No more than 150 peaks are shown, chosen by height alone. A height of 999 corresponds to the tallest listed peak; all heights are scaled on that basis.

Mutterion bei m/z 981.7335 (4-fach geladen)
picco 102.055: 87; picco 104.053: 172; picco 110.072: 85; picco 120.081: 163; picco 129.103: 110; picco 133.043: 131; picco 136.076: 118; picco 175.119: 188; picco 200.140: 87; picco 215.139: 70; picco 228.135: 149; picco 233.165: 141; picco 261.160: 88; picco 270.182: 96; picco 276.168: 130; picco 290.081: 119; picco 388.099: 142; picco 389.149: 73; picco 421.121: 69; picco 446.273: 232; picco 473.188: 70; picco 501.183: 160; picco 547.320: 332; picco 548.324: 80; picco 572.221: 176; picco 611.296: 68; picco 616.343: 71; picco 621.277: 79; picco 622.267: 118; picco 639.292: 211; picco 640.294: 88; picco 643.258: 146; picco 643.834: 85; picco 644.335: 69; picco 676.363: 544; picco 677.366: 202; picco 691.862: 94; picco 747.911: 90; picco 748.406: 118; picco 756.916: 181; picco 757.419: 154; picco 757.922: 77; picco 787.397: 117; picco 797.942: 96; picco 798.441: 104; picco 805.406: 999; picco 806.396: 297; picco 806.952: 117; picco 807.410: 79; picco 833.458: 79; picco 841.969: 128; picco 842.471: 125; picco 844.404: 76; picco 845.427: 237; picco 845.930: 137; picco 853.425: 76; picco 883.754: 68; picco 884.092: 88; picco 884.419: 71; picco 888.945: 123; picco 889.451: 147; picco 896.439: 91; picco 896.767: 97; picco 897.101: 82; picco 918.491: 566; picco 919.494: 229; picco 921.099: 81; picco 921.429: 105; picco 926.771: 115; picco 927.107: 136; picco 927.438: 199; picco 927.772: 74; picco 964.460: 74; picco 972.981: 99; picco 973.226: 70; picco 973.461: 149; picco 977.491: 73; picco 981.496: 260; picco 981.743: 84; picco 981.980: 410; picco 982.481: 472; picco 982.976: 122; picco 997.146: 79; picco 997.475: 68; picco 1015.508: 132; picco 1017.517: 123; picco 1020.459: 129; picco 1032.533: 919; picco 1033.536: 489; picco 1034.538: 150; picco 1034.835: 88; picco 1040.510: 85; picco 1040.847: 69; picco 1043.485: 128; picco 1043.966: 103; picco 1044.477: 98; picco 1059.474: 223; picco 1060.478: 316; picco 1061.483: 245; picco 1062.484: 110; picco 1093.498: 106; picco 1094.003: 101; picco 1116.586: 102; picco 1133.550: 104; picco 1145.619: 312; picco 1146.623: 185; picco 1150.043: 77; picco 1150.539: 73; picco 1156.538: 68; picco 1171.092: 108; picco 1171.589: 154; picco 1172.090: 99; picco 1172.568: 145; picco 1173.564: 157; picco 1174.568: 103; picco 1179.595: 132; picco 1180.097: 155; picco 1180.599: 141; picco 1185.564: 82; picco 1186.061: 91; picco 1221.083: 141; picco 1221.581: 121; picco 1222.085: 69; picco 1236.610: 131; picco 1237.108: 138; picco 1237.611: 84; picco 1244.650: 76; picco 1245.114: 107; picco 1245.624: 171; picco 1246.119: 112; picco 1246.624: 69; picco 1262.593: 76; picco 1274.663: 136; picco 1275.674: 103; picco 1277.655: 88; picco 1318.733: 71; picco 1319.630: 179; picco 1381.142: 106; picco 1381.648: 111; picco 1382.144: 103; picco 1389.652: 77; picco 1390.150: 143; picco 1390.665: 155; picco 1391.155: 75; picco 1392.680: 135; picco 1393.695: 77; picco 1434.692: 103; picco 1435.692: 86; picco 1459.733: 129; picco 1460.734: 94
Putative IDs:
* QMELHPDKPPILLVAGKDDMEMC(cam)ELNLEETGLTR as its M+1 isotope - good, 90%
Calculated mass: 3921.8985 Da; Bond coverage: 19 of 33; Protein match: Unconventional myosin-VI (MYO6, Q9UM54); Organism: Homo sapiens; Precursor neutral mass: 3922.905 Da (M+1 peak); Order not shown by the fragments: Q1-E3, L4-H5, P6-P10, V14-A15, G16-E21, G31-L32
Identified fragments: imm. E (102.055), imm. M (104.053), imm. H (110.072), imm. C(cam) (133.043), y1 (175.119), int. LN-CO (200.140), int. LT (215.139), int. LN (228.135), y2 (276.168), int. C(cam)E (290.081), b3 (389.149), int. EMC(cam) (421.121), y4 (446.273), y5 (547.320), y5 13C (548.324), a5 (611.296), b5-H2O (621.277), b5-NH3 (622.267), b5 (639.292), b5 13C (640.294), b11 2+ (643.834), b11 2+ 13C (644.335), y6 (676.363), y6 13C (677.366), b12-NH3 2+ (691.862), b13-H2O 2+ (747.911), b13-NH3 2+ (748.406), b13 2+ (756.916), b13 2+ 13C (757.419), b13 2+ 13C2 (757.922), y7-H2O (787.397), b14-NH3 2+ (797.942), b14-NH3 2+ 13C (798.441), y7 (805.406), b15-NH3 2+ (833.458), b15 2+ (841.969), b15 2+ 13C (842.471), b23 3+ (883.754), b23 3+ 13C (884.092), b23 3+ 13C2 (884.419), y8 (918.491), y8 13C (919.494), b24 3+ (926.771), b24 3+ 13C (927.107), b24 3+ 13C2 (927.438), b24 3+ 13C3 (927.772), b25 3+ (964.460), y9-NH3 (1015.508), y9 (1032.533), y9 13C (1033.536), y9 13C2 (1034.538), y10 (1145.619), y10 13C (1146.623), b10-NH3 (1156.538), b21-NH3 2+ (1171.092), b21-NH3 2+ 13C (1171.589), b21-NH3 2+ 13C2 (1172.090), b10 (1173.564), b10 13C (1174.568), b21 2+ (1179.595), b21 2+ 13C (1180.097), b21 2+ 13C2 (1180.599), b22-NH3 2+ (1236.610), b22-NH3 2+ 13C (1237.108), b22-NH3 2+ 13C2 (1237.611), b22 2+ (1245.114), b22 2+ 13C (1245.624), b22 2+ 13C2 (1246.119), b22 2+ 13C3 (1246.624), y22 2+ (1262.593), y11 (1274.663), y11 13C (1275.674), b24-NH3 2+ (1381.142), b24-NH3 2+ 13C (1381.648), b24-NH3 2+ 13C2 (1382.144), b24 2+ (1389.652), b24 2+ 13C (1390.150), y12 (1434.692), y12 13C (1435.692)

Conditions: Origin (species): Homo sapiens. Experimental condition: material: kidney tissue; method: LC-MS/MS, Q Exactive HF. Cleavage enzyme: trypsin. Fragmentation: HCD.